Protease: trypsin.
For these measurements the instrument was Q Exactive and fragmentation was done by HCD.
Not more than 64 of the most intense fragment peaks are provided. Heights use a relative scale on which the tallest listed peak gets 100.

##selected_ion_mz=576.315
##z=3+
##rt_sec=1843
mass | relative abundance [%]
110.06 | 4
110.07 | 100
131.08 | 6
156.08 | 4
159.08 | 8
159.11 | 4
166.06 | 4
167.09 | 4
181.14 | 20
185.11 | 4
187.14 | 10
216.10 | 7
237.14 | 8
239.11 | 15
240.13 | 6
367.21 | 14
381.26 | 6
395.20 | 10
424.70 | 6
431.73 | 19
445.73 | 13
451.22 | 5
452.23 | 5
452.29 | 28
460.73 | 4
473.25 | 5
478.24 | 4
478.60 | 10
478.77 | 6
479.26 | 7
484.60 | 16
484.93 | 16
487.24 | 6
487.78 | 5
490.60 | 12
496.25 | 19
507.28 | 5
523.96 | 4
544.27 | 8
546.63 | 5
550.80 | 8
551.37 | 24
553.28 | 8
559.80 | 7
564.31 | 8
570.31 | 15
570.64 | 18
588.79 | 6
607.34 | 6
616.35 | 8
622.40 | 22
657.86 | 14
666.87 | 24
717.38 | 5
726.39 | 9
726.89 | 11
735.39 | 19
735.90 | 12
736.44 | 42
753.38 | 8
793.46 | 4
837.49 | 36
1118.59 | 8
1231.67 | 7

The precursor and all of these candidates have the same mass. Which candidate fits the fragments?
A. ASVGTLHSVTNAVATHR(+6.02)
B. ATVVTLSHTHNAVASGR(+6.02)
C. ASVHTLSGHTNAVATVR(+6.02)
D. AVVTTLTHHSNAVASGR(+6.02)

Choice C, ASVHTLSGHTNAVATVR(+6.02). Compare the matched b and y ions: 5 for A, 1 for B, 21 for C and 1 for D.

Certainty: very high
Marked peaks: 110.07 is H immonium, 131.08 is a2, 159.08 is b2, 181.14 is y1, 216.10 is internal TN, 237.14 is internal VH, 239.11 is internal HT, 240.13 is b3-H2O, 367.21 is a4, 381.26 is y3, 395.20 is b4, 445.73 is b9 2+, 452.29 is y4, 478.24 is b5-H2O, 478.77 is y9-H2O 2+, 479.26 is y9-NH3 2+, 487.24 is b10-H2O 2+, 487.78 is y9 2+, 490.60 is y14 3+, 496.25 is b5, 507.28 is y10-H2O 2+, 544.27 is b11-H2O 2+, 550.80 is y11-H2O 2+, 551.37 is y5, 553.28 is b11 2+, 559.80 is y11 2+, 570.31 is precursor-H2O 3+, 570.64 is precursor-NH3 3+, 588.79 is b12 2+, 607.34 is y12-H2O 2+, 616.35 is y12 2+, 622.40 is y6, 657.86 is y13-H2O 2+, 666.87 is y13 2+, 726.39 is y14-H2O 2+, 726.89 is y14-NH3 2+, 735.39 is y14 2+, 736.44 is y7, 753.38 is b8, 837.49 is y8, 1118.59 is y11, 1231.67 is y12